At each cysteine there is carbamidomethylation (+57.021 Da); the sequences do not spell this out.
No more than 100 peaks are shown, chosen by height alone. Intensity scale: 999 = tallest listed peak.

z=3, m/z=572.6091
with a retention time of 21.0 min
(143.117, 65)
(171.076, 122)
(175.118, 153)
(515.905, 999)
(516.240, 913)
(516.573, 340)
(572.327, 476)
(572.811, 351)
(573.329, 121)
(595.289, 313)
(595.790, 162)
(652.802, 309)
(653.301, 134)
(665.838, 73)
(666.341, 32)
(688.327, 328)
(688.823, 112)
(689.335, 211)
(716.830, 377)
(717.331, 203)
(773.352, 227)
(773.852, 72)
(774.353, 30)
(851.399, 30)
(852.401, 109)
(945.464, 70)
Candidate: GLP[Oxidation]GADGRAGVM[Oxidation]GP[Oxidation]P[Oxidation]GSR
Certainty: 40%
Not ruled out: none close
Peak labels: 143.117 -> a2; 171.076 -> internal P[Oxidation]G; 175.118 -> y1; 515.905 -> y16+++; 516.240 -> y16+++ isotope; 516.573 -> y16+++ 2nd isotope; 595.289 -> y12++; 595.790 -> y12++ isotope; 652.802 -> y13++; 653.301 -> y13++ isotope; 688.327 -> y14++; 688.823 -> y14++ isotope; 716.830 -> y15++; 717.331 -> y15++ isotope; 773.352 -> y16++; 773.852 -> y16++ isotope; 774.353 -> y16++ 2nd isotope; 851.399 -> b10-NH3

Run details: The sample derives from Homo sapiens. Dental calculus demineralised and proteins extracted by SP3 modified for calculus, trypsin digestion; nanoLC on C18 HSS T3 column, Q Exactive or Q Exactive HF, data-dependent top-12 HCD. The sample: material: dental calculus (archaeological); extract: SP3 protein extraction, trypsin digest. Enzyme: trypsin.